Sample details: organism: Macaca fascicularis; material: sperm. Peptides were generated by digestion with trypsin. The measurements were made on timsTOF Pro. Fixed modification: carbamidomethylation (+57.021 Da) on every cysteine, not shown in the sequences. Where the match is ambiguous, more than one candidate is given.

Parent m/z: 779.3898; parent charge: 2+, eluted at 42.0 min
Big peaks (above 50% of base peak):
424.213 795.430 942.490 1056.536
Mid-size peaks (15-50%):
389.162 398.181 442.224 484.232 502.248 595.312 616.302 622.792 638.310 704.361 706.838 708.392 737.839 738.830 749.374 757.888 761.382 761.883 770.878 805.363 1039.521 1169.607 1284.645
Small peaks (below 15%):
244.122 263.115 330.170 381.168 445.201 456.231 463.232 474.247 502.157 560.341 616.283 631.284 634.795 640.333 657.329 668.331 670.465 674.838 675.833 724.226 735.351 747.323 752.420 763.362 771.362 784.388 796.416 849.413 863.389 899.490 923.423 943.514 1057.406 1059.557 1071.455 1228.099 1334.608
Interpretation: ATTDLNFSLK(+43.01)NYK
Chance of being right: 90%
PTMs: carbamylation on K10
Calculated monoisotopic mass: 1556.7835 Da
Mass error: -11.8 ppm
Intensity explained: 49%
Observed mass: 1556.765 Da
Order not fixed by the main ion series: A1-T3, N11-K13
Identified fragments: b4 389.16; y3 424.21; y7-NH3(2+) 463.23; a5 474.25; b5-H2O 484.23; b5 502.25; y4 595.31; b6 616.30; y5 708.39; y12-NH3(2+) 735.35; b7 763.36; parent-NH3(2+) 770.88; y6 795.43; y7 942.49; y8-NH3 1039.52; y8 1056.54; y9 1169.61; y10 1284.65